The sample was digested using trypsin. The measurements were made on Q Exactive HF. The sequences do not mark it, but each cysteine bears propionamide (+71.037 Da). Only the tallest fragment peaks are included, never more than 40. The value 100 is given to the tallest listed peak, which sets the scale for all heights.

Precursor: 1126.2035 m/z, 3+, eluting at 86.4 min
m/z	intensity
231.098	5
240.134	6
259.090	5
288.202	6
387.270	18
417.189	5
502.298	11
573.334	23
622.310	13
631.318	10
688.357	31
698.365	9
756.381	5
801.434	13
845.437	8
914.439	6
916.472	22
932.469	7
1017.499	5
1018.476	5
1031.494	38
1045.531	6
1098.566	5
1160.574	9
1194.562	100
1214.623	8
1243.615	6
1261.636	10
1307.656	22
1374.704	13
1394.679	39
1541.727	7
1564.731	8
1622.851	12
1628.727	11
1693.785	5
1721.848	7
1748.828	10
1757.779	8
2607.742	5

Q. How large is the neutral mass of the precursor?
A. The neutral mass is 3375.589 Da, from (m/z − 1.00728) × 3.

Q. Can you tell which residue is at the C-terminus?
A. R (arginine).

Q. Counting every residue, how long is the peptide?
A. Residue count: 30.

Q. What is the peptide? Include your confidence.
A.
1. TEEKPIFSLDTISSAESM[Oxidation]SIYDDIDADVLR: very high, 99%

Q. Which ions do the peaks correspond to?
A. {"y10+": 1194.562, "y12+": 1394.679, "y9+": 1031.494, "y6+": 688.357, "y5+": 573.334, "y11+": 1307.656, "y8+": 916.472, "y3+": 387.270, "b12+": 1374.704, "y7+": 801.434, "b11-H2O++": 622.310, "y14+": 1628.727, "y4+": 502.298, "b16+": 1748.828, "b11+": 1261.636, "b11++": 631.318, "b10+": 1160.574, "b6+": 698.365, "y15+": 1757.779, "b7+": 845.437, "y28-H2O++": 1564.731, "y13+": 1541.727, "b8+": 932.469, "b11-H2O+": 1243.615, "y2+": 288.202, "b2+": 231.098, "y15-CH4SO+": 1693.785, "int. EE": 259.090}

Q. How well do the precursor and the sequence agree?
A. Error -0.9 ppm vs. calculated m/z 1126.2045.